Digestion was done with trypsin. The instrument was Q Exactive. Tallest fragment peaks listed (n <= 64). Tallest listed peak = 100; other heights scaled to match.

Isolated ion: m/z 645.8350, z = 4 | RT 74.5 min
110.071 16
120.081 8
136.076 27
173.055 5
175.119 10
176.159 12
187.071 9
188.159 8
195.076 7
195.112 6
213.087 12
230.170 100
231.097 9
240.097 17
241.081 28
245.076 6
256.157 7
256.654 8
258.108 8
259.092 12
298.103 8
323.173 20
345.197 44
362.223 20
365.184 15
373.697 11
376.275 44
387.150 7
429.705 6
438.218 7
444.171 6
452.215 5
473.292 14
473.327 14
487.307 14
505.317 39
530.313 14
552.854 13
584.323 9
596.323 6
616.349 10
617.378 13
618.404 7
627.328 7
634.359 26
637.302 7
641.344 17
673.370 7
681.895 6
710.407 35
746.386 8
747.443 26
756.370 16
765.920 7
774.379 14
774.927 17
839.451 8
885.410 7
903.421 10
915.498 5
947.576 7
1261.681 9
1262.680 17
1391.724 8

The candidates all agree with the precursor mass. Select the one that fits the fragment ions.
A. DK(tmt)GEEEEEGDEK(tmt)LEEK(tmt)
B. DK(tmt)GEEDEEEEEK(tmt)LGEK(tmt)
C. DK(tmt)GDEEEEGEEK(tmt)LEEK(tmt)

Choice C (DK(tmt)GDEEEEGEEK(tmt)LEEK(tmt)).

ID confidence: 0.99
Labelled peaks:
173.055 → internal GD
187.071 → internal EG
230.170 → whole tag
231.097 → internal EE-CO
241.081 → internal EE-H2O
245.076 → internal DE
256.654 → b3-H2O++
259.092 → internal EE
323.173 → b4++
376.275 → y1
452.215 → b6++
473.292 → b2
487.307 → y2-H2O
505.317 → y2
530.313 → b3
552.854 → y5++
616.349 → y3-H2O
617.378 → y6++
627.328 → b4-H2O
634.359 → y3
673.370 → internal GEEK(tmt)
681.895 → y7++
710.407 → y8++
746.386 → a5
747.443 → y4
756.370 → b5-H2O
765.920 → y9-H2O++
774.379 → b5
774.927 → y9++
839.451 → y10++
885.410 → b6-H2O
903.421 → b6